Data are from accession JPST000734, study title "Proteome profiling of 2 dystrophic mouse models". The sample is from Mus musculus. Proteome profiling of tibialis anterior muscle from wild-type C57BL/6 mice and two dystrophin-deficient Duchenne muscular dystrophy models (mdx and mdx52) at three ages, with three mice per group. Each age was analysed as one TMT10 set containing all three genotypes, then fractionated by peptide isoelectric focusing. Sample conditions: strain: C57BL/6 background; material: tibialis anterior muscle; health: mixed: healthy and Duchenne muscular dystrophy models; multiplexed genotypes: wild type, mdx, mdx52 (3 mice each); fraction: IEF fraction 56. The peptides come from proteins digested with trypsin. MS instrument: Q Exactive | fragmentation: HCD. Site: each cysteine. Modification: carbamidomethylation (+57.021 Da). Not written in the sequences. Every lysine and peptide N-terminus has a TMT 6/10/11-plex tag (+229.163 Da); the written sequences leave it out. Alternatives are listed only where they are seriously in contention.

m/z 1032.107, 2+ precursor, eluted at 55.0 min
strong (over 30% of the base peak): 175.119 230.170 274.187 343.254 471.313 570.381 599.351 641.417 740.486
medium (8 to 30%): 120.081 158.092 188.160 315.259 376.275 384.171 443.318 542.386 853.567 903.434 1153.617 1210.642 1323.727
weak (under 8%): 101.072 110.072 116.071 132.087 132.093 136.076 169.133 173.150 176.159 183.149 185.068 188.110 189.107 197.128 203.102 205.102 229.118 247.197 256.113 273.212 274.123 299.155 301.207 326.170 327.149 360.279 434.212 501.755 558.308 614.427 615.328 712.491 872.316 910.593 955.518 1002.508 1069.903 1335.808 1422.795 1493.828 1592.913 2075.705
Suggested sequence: LQVAVLGPTGVAEPVEVR, 99%
Calculated mass: 2062.1989 Da; Explained intensity: 79%; Protein match: Filamin-C (Flnc, Q8VHX6)
Explained peaks:
- 101.072: imm(Q)
- 158.092: y1-NH3
- 169.133: int. PV-CO
- 175.119: y1
- 197.128: int. PV
- 229.118: int. VE
- 230.170: cleaved tag
- 274.187: y2
- 315.259: a1
- 326.170: int. EPV
- 343.254: b1
- 443.318: a2
- 471.313: b2
- 542.386: a3
- 570.381: b3
- 599.351: y5
- 641.417: b4
- 712.491: a5
- 740.486: b5
- 853.567: b6
- 910.593: b7
- 955.518: y9
- 1153.617: y11
- 1210.642: y12
- 1323.727: y13
- 1335.808: b12
- 1422.795: y14
- 1493.828: y15
- 1592.913: y16